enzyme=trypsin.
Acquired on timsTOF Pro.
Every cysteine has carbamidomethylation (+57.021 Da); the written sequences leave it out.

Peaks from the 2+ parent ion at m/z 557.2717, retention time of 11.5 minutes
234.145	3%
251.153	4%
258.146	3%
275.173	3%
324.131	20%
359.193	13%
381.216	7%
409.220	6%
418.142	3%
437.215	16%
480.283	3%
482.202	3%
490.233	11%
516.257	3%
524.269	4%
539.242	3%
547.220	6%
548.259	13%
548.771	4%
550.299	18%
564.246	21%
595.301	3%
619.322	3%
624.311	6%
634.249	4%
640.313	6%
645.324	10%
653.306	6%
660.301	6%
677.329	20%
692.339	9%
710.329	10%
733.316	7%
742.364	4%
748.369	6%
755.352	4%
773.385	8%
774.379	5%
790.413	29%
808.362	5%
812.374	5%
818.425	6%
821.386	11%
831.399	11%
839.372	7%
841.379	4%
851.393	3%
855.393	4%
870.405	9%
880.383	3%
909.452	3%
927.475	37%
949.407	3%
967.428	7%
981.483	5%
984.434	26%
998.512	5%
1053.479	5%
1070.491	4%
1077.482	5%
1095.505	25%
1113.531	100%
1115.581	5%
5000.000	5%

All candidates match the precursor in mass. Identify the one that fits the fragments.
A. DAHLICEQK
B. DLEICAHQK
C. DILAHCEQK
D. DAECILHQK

Answer A: DAHLICEQK. Matching the b and y ions to the spectrum gives 12 for A, 4 for B, 7 for C and 5 for D.

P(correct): 99%
Annotation: 275.173 is y2+, 564.246 is y4+, 677.329 is y5+, 790.413 is y6+, 927.475 is y7+, 998.512 is y8+, 324.131 is b3+, 437.215 is b4+, 550.299 is b5+, 710.329 is b6+, 839.372 is b7+, 967.428 is b8+, 258.146 is y2-NH3+, 547.220 is y4-NH3+, 660.301 is y5-NH3+, 773.385 is y6-NH3+, 981.483 is y8-NH3+, 409.220 is a4+, 1113.531 is parent+, 418.142 is internal-CEQ, 524.269 is internal-HLIC